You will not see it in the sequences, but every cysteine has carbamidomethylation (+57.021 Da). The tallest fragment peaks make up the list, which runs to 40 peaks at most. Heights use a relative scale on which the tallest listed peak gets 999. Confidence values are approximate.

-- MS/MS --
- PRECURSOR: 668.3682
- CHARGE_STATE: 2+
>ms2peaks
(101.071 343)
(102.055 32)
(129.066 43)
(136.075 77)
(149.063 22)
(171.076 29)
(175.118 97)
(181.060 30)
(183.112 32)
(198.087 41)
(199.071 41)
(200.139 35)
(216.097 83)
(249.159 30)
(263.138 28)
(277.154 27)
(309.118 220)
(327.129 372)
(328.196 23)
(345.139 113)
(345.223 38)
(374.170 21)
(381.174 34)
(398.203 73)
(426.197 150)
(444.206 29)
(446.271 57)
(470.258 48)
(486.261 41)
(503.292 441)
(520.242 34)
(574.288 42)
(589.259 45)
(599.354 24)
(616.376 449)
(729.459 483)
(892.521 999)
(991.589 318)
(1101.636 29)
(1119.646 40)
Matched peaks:
Imm-Q	101.071
a1	102.055
Imm-Y	136.075
y1	175.118
int SQ-H2O	198.087
b2-H2O	199.071
int SQ	216.097
int YL-CO	249.159
int VY	263.138
int YL	277.154
b3-H2O	327.129
y3-NH3	328.196
b3	345.139
y3	345.223
b4-H2O	426.197
b4	444.206
y4	446.271
y5-NH3	486.261
y5	503.292
b5-H2O	589.259
y6-NH3	599.354
y6	616.376
y7	729.459
y8	892.521
y9	991.589
y10-H2O	1101.636
y10	1119.646
Candidate peptides: {"ESQVYLLGTGLR": "near certain"}
Chemical formula: C59H98N16O19
Monoisotopic mass: 1334.7194 Da
Explained intensity: 87%
Protein: Lymphocyte cytosolic protein 2 (LCP2, Q13094)
Position in protein: 479-490
Protein's organism: Homo sapiens
Stretches of unproven order: E1-S2, G10-L11

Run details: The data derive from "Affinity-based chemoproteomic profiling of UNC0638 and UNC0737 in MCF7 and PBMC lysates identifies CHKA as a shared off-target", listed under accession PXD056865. Source species: Homo sapiens. Experimental condition: strain: peripheral blood mononuclear cells; material: whole cell lysate; extract: affinity pull-down on immobilised UNC0965 (biotinylated UNC0638). Enzymatic digestion was performed using trypsin. For these measurements the instrument was Q Exactive. Where isotope peaks gave a fragment's charge, it was converted to its singly charged m/z.